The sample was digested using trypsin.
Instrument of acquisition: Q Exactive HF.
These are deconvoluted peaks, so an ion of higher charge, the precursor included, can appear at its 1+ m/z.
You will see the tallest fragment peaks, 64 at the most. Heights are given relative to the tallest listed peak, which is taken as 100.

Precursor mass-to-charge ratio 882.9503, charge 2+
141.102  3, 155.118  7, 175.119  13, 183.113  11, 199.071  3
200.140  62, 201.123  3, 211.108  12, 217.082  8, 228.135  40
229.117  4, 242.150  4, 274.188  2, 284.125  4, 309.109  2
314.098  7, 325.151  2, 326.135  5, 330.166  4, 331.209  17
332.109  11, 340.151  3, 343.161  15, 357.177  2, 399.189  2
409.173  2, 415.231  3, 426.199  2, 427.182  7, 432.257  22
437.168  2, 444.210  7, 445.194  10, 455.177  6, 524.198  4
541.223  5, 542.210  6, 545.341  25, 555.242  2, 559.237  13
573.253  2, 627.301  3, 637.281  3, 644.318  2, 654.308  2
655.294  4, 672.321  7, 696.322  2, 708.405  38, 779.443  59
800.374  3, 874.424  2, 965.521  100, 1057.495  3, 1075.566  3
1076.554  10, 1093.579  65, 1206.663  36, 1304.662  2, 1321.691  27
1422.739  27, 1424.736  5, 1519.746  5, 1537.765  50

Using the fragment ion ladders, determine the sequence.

Precursor m/z = 882.9503, charge = 2+, neutral mass = 1763.886 Da.

Starting from water plus a proton (19.018), the y series reads from the C-terminus:
y1 175.119: +156.101 = R
y2 274.188: +99.069 = V
y3 331.209: +57.021 = G
y4 432.257: +101.048 = T
y5 545.341: +113.084 = L/I
y6 708.405: +163.064 = Y
y7 779.443: +71.038 = A
y8 965.521: +186.078 = W
y9 1093.579: +128.058 = Q
y10 1206.663: +113.084 = L/I
y11 1321.691: +115.028 = D
y12 1422.739: +101.048 = T
y13 1537.765: +115.026 = D
Difference between MH+ and the last y ion: 227.13 = a gap consistent with A + R, or L/I + N, or Q + V

b-ion series, N-terminus onward, starting at 1.007 (a proton):
b2 228.135: +227.128 = a gap consistent with A + R, or L/I + N, or Q + V
b3 343.161: +115.026 = D
b4 444.210: +101.049 = T
b5 559.237: +115.027 = D
b6 672.321: +113.084 = L/I
b7 800.374: +128.053 = Q
b9 1057.495: +257.121 = a gap consistent with A + W, or E + K, or E + Q

Together the steps give [227.128]DTDLQWAYLTGVR, with each open stretch written as its mass. Each L may be isoleucine.

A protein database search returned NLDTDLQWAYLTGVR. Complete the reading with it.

- NL: calculated 227.127, observed 227.128
The whole peptide comes to 1763.884 Da, against 1763.886 measured.

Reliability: almost certain
Peaks accounted for:
y1	175.119
DT-18 internal	199.071
a2	200.140
LD-28 internal	201.123
b2-17	211.108
DT internal	217.082
b2	228.135
LD internal	229.117
LQ internal	242.150
y2	274.188
DTD-18 internal	314.098
b3-18	325.151
b3-17	326.135
LDT internal	330.166
y3	331.209
DTD internal	332.109
b3	343.161
DLQ internal	357.177
y4-17	415.231
b4-18	426.199
b4-17	427.182
y4	432.257
b4	444.210
LDTD internal	445.194
b5-18	541.223
b5-17	542.210
y5	545.341
b5	559.237
b6-18	654.308
b6-17	655.294
b6	672.321
y6	708.405
y7	779.443
b7	800.374
y8	965.521
b9	1057.495
y9-18	1075.566
y9-17	1076.554
y9	1093.579
y10	1206.663
y11-17	1304.662
y11	1321.691
y12	1422.739
y13-18	1519.746
y13	1537.765